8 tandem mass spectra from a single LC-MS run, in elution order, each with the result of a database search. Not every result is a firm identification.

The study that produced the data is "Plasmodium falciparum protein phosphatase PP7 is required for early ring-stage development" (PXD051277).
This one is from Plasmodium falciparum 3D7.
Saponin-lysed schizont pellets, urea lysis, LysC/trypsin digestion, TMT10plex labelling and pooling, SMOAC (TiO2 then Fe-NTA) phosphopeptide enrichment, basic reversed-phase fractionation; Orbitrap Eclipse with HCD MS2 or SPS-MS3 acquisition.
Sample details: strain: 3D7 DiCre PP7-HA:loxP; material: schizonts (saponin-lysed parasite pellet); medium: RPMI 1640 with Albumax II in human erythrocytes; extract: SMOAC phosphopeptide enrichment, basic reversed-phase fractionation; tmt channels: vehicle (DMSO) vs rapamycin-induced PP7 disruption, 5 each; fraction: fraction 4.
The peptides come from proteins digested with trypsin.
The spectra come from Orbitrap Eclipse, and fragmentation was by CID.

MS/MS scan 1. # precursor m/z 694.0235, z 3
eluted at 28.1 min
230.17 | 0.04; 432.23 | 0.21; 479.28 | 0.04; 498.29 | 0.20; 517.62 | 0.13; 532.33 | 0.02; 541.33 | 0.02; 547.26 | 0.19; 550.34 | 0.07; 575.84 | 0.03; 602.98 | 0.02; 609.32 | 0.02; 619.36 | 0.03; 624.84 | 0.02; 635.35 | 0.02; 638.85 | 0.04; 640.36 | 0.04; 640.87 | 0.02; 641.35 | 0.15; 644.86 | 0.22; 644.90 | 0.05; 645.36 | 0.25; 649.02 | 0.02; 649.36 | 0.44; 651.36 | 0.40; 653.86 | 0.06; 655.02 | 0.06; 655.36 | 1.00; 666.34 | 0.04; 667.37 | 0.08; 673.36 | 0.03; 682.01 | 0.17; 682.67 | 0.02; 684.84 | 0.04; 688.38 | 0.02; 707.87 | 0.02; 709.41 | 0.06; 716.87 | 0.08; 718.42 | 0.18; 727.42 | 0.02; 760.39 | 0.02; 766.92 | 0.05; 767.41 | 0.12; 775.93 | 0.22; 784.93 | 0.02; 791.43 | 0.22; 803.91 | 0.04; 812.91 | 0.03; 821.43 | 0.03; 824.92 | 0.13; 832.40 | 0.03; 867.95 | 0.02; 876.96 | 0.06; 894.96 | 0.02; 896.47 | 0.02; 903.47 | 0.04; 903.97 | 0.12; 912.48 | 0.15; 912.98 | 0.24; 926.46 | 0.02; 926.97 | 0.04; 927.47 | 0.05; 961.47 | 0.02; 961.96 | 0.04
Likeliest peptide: (tmt)-SDDRESK(tmt)S(ph)SSSK(tmt)
Probability: 50%
Could also be: (tmt)-SDDRESK(tmt)SS(ph)SSK(tmt) [25%]; (tmt)-SDDRES(ph)K(tmt)SSSSK(tmt) [20%]
Too few site-determining ions to place the modification firmly.
Peak identities (first sequence):
mz,ion
775.93,y10-H3PO4(2+)
432.23,b2
547.26,b3
718.42,y9-H3PO4(2+)
824.92,y10(2+)
767.41,y9(2+)
716.87,b9-H3PO4(2+)
550.34,y3
230.17,whole tag
638.85,b7(2+)
803.91,b11-H3PO4(2+)
673.36,b8-H3PO4(2+)
575.84,y7-H3PO4(2+)
619.36,y4-H2O
832.40,b5
760.39,b10-H3PO4(2+)
624.84,y7(2+)
532.33,y3-H2O

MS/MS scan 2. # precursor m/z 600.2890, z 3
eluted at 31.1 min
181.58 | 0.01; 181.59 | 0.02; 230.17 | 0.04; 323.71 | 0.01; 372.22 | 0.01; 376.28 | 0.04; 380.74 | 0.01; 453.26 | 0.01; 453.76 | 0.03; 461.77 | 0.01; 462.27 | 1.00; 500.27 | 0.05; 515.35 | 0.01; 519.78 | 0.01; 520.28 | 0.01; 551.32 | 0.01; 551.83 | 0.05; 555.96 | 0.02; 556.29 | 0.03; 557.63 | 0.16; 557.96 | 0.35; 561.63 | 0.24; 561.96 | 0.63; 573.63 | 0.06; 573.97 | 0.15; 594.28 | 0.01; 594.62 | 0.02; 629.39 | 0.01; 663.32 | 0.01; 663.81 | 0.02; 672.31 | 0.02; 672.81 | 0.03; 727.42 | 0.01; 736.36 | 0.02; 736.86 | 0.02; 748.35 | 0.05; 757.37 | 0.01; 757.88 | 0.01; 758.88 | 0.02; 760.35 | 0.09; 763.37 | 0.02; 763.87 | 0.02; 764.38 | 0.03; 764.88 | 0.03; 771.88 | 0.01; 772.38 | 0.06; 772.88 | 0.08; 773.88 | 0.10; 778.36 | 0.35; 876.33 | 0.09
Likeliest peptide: (tmt)-GGSS(ph)YDYNNRK(tmt)
Probability: 50%
Could also be: (tmt)-GGS(ph)SYDYNNRK(tmt) [45%]
Too few site-determining ions to place the modification firmly.
Peak identities (first sequence):
mz,ion
462.27,y5(2+)
778.36,b6-H3PO4
876.33,b6
500.27,b4-H3PO4
230.17,whole tag
376.28,y1
453.76,y5-NH3(2+)
594.62,precursor-H2O(3+) isotope
372.22,y4-NH3(2+)
520.28,y6(2+) isotope
519.78,y6(2+)
629.39,y3-NH3
380.74,y4(2+)
594.28,precursor-H2O(3+)
323.71,y3(2+)
515.35,y2-NH3

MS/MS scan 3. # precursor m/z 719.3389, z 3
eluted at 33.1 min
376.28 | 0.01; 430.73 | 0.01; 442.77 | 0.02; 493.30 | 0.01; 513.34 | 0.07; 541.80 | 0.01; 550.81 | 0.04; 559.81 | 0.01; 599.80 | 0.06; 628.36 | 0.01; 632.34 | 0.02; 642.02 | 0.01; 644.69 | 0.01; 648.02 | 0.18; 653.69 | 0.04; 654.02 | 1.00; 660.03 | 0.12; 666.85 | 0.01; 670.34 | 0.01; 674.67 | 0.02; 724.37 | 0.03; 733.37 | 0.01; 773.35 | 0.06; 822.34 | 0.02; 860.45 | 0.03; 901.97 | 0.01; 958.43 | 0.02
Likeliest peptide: (tmt)-NK(tmt)NS(ph)TDYS(ph)DHK(tmt)
Probability: 95%
Could also be: (tmt)-NK(tmt)NST(ph)DYS(ph)DHK(tmt) [5%]
Too few site-determining ions to place the modification firmly.
Peak identities (first sequence):
mz,ion
513.34,y2
773.35,b9-H3PO4(2+)
599.80,b6(2+)
550.81,b6-H3PO4(2+)
860.45,y5-H3PO4
442.77,b4-H3PO4(2+)
632.34,b7-H3PO4(2+)
958.43,y5
822.34,b9(2+)
376.28,y1
493.30,b5-H3PO4(2+)
430.73,y5-H3PO4(2+)
628.36,y3

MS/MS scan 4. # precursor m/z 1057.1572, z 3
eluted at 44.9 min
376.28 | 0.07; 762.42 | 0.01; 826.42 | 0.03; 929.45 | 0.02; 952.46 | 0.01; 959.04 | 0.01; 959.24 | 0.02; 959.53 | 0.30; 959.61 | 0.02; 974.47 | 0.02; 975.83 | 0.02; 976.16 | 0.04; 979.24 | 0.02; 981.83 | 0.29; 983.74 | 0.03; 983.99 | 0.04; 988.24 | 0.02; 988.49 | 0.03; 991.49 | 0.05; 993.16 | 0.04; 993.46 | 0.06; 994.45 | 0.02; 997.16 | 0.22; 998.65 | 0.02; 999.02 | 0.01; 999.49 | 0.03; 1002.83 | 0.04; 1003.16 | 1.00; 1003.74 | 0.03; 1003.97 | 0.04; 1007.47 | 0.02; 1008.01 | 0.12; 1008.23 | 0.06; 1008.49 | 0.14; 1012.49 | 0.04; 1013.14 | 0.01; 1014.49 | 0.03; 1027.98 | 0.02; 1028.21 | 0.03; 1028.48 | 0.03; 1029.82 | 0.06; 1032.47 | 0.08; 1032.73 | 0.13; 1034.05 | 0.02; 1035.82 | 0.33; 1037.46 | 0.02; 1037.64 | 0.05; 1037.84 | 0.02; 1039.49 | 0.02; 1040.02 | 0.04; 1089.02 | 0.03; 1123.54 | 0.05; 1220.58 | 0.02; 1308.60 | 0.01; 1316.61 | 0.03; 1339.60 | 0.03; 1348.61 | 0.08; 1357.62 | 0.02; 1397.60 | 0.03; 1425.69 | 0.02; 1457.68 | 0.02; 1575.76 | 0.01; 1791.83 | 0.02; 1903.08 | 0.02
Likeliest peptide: (tmt)-STM(ox)QGQDNIQINSERATGS(ph)SM(ox)TDK(tmt)
Probability: 75%
Could also be: (tmt)-STM(ox)QGQDNIQINSERAT(ph)GSSM(ox)TDK(tmt) [10%]
Too few site-determining ions to place the modification firmly.
Peak identities (first sequence):
mz,ion
1035.82,precursor-CH4SO(3+)
1348.61,b10
376.28,y1
993.46,b7
1123.54,b19-H3PO4(2+)
1040.02,y17-H3PO4(2+)
1397.60,b23(2+)
826.42,y5
1089.02,b18(2+)
929.45,b7-CH4SO
974.47,b15(2+)
1791.83,b14
1220.58,b9
1575.76,b12
952.46,y7-H3PO4
762.42,y5-CH4SO

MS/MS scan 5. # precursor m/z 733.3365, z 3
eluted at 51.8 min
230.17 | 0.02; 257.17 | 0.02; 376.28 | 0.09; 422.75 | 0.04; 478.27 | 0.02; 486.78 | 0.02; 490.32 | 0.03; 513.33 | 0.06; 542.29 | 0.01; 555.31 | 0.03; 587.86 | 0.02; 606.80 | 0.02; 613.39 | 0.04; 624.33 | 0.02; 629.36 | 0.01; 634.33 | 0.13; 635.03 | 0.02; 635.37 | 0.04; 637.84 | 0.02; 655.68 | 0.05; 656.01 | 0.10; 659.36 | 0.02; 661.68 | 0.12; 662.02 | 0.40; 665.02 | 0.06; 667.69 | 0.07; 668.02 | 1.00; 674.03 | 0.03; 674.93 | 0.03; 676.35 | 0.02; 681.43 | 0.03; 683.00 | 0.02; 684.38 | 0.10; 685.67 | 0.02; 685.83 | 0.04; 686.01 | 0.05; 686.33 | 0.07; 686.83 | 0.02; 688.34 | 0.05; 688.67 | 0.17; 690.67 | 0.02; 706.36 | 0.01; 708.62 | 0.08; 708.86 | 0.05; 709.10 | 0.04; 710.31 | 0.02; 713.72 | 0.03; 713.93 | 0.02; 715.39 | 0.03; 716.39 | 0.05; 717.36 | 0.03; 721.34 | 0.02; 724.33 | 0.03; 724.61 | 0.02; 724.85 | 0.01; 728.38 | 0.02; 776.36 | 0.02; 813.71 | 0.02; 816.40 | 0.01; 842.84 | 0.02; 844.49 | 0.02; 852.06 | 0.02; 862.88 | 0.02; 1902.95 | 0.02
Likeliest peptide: (tmt)-ESVNS(ph)SSQQYS(ph)VHK(tmt)
Probability: 90%
Peak identities:
mz,ion
376.28,y1
513.33,y2
422.75,y5-H3PO4(2+)
681.43,y4-H3PO4
862.88,b13-H3PO4(2+)
686.83,y9(2+)
844.49,y5-H3PO4
637.84,y9-H3PO4(2+)
721.34,y10-H3PO4(2+)
659.36,b4
230.17,whole tag
728.38,b5-H3PO4
257.17,y2(2+)
486.78,y6-H3PO4(2+)

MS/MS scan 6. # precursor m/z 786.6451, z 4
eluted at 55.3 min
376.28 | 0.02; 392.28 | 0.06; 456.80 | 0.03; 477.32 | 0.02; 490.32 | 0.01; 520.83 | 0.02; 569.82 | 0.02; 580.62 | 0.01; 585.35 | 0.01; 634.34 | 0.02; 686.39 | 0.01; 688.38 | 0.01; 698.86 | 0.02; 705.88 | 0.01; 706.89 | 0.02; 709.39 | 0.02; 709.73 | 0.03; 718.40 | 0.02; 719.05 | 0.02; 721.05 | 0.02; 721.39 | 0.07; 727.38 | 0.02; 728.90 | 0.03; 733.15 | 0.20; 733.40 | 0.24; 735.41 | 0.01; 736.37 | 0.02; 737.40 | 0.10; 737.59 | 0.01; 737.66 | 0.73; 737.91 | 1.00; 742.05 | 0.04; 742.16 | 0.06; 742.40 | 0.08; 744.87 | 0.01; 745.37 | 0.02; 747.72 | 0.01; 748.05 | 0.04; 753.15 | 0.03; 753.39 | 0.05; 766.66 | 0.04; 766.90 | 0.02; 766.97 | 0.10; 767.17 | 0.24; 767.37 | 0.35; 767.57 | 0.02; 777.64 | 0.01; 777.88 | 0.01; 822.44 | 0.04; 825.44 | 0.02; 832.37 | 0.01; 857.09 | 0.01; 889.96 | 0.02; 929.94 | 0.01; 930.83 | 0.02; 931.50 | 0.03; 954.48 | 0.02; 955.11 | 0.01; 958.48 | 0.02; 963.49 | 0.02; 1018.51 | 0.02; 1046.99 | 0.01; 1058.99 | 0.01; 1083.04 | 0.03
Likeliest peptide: (tmt)-K(tmt)LT(ph)EQEENGTK(tmt)ES(ph)SEETK(tmt)
Probability: 75%
Could also be: (tmt)-K(tmt)LT(ph)EQEENGT(ph)K(tmt)ESSEETK(tmt) [10%]; (tmt)-K(tmt)LT(ph)EQEENGTK(tmt)ESS(ph)EETK(tmt) [5%]
Too few site-determining ions to place the modification firmly.
Peak identities (first sequence):
mz,ion
392.28,b3-H3PO4(2+)
822.44,y5
1083.04,y15-H3PO4(2+)
456.80,b4-H3PO4(2+)
376.28,y1
698.86,b7(2+)
954.48,y13-H3PO4(2+)
889.96,y12-H3PO4(2+)
477.32,y2
634.34,b6(2+)
825.44,y11-H3PO4(2+)
569.82,b5(2+)
719.05,b12(3+)
1018.51,y14-H3PO4(2+)
520.83,b5-H3PO4(2+)
706.89,b8-H3PO4(2+)
929.94,y12-H2O(2+)
585.35,b6-H3PO4(2+)
1058.99,y14-NH3(2+)
735.41,y4

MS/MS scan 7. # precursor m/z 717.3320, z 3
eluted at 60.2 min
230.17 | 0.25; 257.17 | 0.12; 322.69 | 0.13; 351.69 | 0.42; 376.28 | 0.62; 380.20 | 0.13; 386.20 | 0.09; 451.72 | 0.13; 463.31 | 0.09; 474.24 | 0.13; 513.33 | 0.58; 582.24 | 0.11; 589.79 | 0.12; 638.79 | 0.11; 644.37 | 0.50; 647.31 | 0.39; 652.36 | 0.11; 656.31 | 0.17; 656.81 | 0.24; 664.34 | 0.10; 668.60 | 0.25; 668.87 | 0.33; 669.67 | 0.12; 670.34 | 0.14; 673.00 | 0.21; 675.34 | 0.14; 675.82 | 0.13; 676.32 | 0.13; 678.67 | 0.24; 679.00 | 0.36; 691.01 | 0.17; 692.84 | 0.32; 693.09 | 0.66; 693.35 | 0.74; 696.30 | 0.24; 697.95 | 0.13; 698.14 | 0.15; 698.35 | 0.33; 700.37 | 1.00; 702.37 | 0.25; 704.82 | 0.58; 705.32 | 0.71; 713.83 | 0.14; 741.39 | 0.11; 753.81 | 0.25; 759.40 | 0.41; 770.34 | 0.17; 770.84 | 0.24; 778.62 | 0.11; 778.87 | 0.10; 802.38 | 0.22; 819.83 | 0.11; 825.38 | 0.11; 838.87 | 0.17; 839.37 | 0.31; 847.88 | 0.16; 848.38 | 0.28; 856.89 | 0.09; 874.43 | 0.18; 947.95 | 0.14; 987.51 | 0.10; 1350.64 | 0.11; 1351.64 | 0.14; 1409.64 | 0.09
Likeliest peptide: (tmt)-NRSDS(ph)MYLDDMHK(tmt)
Probability: 99%
Peak identities:
mz,ion
705.32,b10-H3PO4(2+) isotope
376.28,y1
704.82,b10-H3PO4(2+)
513.33,y2
644.37,y3
351.69,b4(2+)
759.40,y4
647.31,b9-H3PO4(2+)
839.37,b12-H3PO4(2+) isotope
753.81,b10(2+)
230.17,whole tag
702.37,b4
696.30,b9(2+)
770.84,b11-H3PO4(2+) isotope
874.43,y5
838.87,b12-H3PO4(2+)
770.34,b11-H3PO4(2+)
1351.64,y9-H3PO4 isotope
676.32,y9-H3PO4(2+) isotope
451.72,b6-H3PO4(2+)
322.69,y3(2+)
675.82,y9-H3PO4(2+)
380.20,y4(2+)
257.17,y2(2+)
589.79,b8-H3PO4(2+)
1350.64,y9-H3PO4
582.24,b7(2+)
638.79,b8(2+)
741.39,y4-H2O
987.51,y6
386.20,b5-H3PO4(2+)

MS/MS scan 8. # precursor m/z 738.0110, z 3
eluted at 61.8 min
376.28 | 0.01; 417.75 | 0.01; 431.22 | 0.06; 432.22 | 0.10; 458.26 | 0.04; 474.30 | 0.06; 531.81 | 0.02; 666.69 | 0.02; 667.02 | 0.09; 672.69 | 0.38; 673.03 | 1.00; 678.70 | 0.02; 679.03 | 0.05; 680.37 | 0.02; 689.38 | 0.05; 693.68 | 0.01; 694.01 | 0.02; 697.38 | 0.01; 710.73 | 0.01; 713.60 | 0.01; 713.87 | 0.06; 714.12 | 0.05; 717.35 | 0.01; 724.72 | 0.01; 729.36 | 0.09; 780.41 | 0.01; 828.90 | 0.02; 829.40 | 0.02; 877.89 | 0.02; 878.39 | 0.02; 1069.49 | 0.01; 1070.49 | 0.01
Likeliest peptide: (tmt)-NNPS(ph)FNS(ph)DISNTRK(tmt)
Probability: 90%
Peak identities:
mz,ion
474.30,y6(2+)
458.26,b2
829.40,y12-H3PO4(2+) isotope
878.39,y12(2+) isotope
828.90,y12-H3PO4(2+)
531.81,y7(2+)
877.89,y12(2+)
376.28,y1
417.75,y5(2+)